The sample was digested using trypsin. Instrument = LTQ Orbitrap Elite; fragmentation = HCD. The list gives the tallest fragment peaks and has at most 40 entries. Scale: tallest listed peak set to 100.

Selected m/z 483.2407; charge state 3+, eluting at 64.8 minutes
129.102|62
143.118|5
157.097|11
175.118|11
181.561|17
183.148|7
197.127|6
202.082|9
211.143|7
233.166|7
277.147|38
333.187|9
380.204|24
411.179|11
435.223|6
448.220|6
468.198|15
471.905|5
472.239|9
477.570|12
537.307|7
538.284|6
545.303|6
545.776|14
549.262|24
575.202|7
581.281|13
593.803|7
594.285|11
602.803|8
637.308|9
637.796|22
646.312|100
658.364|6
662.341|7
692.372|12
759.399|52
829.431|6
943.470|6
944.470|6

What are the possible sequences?
GVSNFNHFQIER
Assignment confidence: 99%

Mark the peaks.
129.10 = a(2)+, 157.10 = b(2)+, 175.12 = y(1)+, 202.08 = internal-SN, 448.22 = internal-VSNF, 472.24 = y(7)++, 477.57 = prec-NH3+++, 545.30 = y(4)+, 545.78 = y(8)++, 594.29 = y(9)-NH3++, 602.80 = y(9)++, 637.31 = b(11)++, 637.80 = y(10)-NH3++, 646.31 = y(10)++, 692.37 = y(5)+, 829.43 = y(6)+, 943.47 = y(7)+, 944.47 = y(7)+ iso1

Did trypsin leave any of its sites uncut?
No missed cleavages.

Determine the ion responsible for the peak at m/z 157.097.
m/z 157.097 is labelled b(2)+, which refers to the first 2 residues (GV), charge 1+.